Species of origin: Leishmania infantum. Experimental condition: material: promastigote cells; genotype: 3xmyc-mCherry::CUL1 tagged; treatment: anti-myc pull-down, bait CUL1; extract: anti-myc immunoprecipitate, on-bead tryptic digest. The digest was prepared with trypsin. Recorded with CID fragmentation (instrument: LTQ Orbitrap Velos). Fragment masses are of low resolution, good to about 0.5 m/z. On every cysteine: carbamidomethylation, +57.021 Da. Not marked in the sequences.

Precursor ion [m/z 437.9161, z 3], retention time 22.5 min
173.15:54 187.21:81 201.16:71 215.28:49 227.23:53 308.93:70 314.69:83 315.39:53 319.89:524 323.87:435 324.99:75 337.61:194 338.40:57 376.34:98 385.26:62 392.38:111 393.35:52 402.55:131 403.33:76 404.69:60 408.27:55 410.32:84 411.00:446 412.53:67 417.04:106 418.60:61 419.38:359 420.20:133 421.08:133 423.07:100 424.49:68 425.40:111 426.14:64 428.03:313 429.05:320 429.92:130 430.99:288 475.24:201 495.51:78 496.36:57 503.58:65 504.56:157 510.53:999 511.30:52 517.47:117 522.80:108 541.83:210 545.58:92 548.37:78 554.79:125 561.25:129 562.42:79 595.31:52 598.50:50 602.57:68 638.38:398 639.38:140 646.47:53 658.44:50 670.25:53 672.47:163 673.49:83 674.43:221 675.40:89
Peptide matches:
1. KFLDGIYVQTK (90%)
Elemental formula: C62H98N14O17; Theoretical neutral mass: 1310.7234 Da; Error: +2.3 ppm; Explained intensity: 26%; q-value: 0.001; Measured neutral mass: 1310.726 Da; Residues whose order the peaks leave open: K1-G5, V8-K11
Peak identities:
y4 475.24
y5 +Y 638.38
y5 2+ 319.89
b5 561.25
b6 +I 674.43
b6 2+ 337.61
b7 2+ +Y 419.38
b7-H2O 2+ 410.32
y3 or y6 2+ 376.34
y5 13C 639.38
b6 13C 675.40